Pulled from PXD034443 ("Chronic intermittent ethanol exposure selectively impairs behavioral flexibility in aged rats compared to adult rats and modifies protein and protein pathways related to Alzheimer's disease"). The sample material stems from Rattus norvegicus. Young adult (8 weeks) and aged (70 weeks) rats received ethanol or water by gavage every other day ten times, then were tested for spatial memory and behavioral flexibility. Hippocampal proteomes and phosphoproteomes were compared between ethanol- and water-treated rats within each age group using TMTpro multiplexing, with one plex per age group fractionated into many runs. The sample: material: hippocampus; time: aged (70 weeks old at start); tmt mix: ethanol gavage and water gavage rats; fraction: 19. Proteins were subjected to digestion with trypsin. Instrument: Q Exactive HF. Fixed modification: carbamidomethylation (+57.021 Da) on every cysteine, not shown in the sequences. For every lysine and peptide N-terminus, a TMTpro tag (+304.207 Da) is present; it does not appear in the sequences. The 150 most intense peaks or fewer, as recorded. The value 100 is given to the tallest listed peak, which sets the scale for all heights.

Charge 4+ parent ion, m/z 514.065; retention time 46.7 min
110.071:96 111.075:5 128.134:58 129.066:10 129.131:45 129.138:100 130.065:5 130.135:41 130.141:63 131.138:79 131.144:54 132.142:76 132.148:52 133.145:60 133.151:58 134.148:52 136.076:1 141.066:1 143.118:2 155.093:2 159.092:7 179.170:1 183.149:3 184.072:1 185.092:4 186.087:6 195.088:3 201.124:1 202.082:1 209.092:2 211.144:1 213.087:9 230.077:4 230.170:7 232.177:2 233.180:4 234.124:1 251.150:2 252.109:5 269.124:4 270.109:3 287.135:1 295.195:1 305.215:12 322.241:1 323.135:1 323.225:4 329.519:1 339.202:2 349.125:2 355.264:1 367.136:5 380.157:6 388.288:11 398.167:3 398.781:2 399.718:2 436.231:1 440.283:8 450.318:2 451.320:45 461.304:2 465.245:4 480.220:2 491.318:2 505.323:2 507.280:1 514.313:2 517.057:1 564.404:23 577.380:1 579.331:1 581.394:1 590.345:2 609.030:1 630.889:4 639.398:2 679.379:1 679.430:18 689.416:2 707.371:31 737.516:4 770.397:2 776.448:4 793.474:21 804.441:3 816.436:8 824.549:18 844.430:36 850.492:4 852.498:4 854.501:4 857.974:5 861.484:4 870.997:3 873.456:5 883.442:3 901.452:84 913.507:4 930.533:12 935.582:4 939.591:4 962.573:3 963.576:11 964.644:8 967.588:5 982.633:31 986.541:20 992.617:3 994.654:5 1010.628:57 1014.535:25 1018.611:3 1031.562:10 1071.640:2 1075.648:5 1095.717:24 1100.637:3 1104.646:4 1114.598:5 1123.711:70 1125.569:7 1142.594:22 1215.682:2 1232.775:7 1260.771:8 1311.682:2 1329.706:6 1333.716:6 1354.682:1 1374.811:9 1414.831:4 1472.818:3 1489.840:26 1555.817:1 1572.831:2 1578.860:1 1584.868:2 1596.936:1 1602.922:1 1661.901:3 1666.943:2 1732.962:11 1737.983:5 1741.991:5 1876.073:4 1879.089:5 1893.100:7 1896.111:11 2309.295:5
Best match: KSWLHNDLK (prob. 99%)
Formula: C76[13C]21H156N18[15N]6O23
Theoretical neutral mass: 2052.2302 Da
Intensity explained: 69%
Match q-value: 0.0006
From protein: NADH-ubiquinone oxidoreductase 75 kDa subunit, mitochondrial (Ndufs1, Q66HF1)
Neutral mass: 2052.231 Da
Residues whose order the peaks leave open: none
Ion assignments:
* 110.071 = imm H
* 111.075 = imm H isotope
* 128.134 = tag reporter
* 129.131 = tag reporter
* 129.138 = tag reporter
* 130.135 = tag reporter
* 130.141 = tag reporter
* 131.138 = tag reporter
* 131.144 = tag reporter
* 132.142 = tag reporter
* 132.148 = tag reporter
* 133.145 = tag reporter
* 133.151 = tag reporter
* 134.148 = tag reporter
* 159.092 = imm W
* 202.082 = internal ND-CO
* 230.077 = internal ND
* 251.150 = internal LH
* 252.109 = internal HN
* 305.215 = whole tag
* 367.136 = internal HND
* 451.320 = y1
* 480.220 = internal LHND
* 564.404 = y2
* 630.889 = b5(2+)
* 679.430 = y3
* 737.516 = b1
* 776.448 = y4-NH3
* 793.474 = y4
* 824.549 = b2
* 913.507 = y5-NH3
* 930.533 = y5
* 982.633 = a3
* 992.617 = b3-H2O
* 1010.628 = b3
* 1095.717 = a4
* 1123.711 = b4
* 1232.775 = a5
* 1260.771 = b5
* 1374.811 = b6
* 1472.818 = b7-NH3
* 1489.840 = b7
* 1602.922 = b8